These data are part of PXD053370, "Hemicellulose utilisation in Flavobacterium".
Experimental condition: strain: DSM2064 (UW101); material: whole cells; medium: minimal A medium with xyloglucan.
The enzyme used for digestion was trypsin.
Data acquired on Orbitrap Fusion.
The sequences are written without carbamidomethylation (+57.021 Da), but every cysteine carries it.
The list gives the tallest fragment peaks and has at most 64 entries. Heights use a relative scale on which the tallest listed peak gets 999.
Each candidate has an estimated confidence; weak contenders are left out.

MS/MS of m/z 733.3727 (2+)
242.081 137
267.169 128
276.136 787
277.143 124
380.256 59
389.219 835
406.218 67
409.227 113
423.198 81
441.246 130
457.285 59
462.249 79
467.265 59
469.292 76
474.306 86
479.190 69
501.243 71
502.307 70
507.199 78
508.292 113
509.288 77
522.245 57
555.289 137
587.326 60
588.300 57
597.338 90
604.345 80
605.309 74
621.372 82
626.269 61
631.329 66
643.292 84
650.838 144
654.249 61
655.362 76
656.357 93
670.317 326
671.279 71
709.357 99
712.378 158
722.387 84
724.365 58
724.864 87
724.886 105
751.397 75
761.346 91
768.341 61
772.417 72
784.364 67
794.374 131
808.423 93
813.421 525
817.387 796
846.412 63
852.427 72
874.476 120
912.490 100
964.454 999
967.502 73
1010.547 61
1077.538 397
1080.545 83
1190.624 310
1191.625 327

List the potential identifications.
{"FQLLFFDNFFK": 0.90}

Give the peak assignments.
[(441.246, "y3"), (555.289, "y4"), (670.317, "y5"), (817.387, "y6"), (964.454, "y7"), (1077.538, "y8"), (1190.624, "y9"), (276.136, "b2"), (389.219, "b3"), (502.307, "b4"), (650.838, "y10-H2O(2+)"), (474.306, "a4"), (724.365, "precursor-H2O(2+)"), (724.864, "precursor-NH3(2+)"), (1191.625, "y9+i")]

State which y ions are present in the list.
y3, y4, y5, y6, y7, y8 and y9.